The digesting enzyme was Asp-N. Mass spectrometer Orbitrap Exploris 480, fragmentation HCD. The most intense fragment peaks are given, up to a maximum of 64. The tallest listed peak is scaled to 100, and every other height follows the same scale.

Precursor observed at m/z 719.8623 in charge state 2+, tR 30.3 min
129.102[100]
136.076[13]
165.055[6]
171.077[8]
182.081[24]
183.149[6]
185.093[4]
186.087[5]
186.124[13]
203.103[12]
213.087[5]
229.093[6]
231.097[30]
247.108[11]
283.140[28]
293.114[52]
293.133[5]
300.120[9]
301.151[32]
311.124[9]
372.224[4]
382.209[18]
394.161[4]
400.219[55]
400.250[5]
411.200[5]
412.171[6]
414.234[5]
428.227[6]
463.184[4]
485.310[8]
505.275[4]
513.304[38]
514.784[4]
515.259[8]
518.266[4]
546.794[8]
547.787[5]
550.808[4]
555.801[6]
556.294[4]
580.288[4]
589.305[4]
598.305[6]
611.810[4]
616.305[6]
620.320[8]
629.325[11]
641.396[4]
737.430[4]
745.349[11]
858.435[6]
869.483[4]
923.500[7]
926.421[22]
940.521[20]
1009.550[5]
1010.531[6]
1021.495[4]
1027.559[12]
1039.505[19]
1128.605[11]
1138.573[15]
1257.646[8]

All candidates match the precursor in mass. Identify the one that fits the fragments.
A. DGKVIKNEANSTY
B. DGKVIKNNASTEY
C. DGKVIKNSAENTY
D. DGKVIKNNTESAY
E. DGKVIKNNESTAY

B, peptide DGKVIKNNASTEY.

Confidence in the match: near certain, 99%
What each peak is:
  136.076 imm. Y
  182.081 y1
  186.087 internal NA
  186.124 internal GK
  203.103 internal TE-28
  213.087 internal TE-18
  229.093 internal NN
  231.097 internal TE
  283.140 b3-18
  293.114 y2-18
  301.151 b3
  311.124 y2
  372.224 a4
  382.209 b4-18
  394.161 y3-18
  400.219 b4
  412.171 y3
  428.227 internal KNNA
  485.310 a5
  505.275 b10-18^2
  513.304 b5
  555.801 b11-18^2
  556.294 b11-17^2
  620.320 b12-18^2
  629.325 b12^2
  641.396 b6
  737.430 b7-18
  869.483 b8
  923.500 b9-17
  926.421 y8
  940.521 b9
  1009.550 b10-18
  1010.531 b10-17
  1021.495 y9-18
  1027.559 b10
  1039.505 y9
  1128.605 b11
  1138.573 y10
  1257.646 b12